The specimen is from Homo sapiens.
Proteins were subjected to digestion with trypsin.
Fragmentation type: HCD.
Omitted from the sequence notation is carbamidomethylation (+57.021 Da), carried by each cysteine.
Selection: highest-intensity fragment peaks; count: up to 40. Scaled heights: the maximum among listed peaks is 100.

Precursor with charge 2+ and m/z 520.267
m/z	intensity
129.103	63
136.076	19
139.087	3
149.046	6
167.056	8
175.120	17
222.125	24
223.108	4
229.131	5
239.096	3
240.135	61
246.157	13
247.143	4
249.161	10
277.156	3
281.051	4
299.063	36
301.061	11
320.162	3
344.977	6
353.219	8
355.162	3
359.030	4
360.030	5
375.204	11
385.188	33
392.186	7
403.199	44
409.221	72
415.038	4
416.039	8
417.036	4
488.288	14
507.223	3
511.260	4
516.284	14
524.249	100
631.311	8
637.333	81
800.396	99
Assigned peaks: 175.120 (y1), 246.157 (y2), 409.221 (y3), 524.249 (y4), 637.333 (y5), 800.396 (y6), 240.135 (b2), 403.199 (b3), 516.284 (b4), 631.311 (b5), 229.131 (y2-NH3), 507.223 (y4-NH3), 222.125 (b2-H2O), 223.108 (b2-NH3), 385.188 (b3-H2O), 375.204 (a3), 488.288 (a4), 511.260 (parent-H2O 2+), 249.161 (YL-CO internal), 277.156 (YL internal), 392.186 (YLD internal), 136.076 (Y immonium)
Candidates, best first: {"(-17.03)-QKYLDYAR": "very strong"}
Species: Homo sapiens
Order not fixed by the main ion series: Q1-K2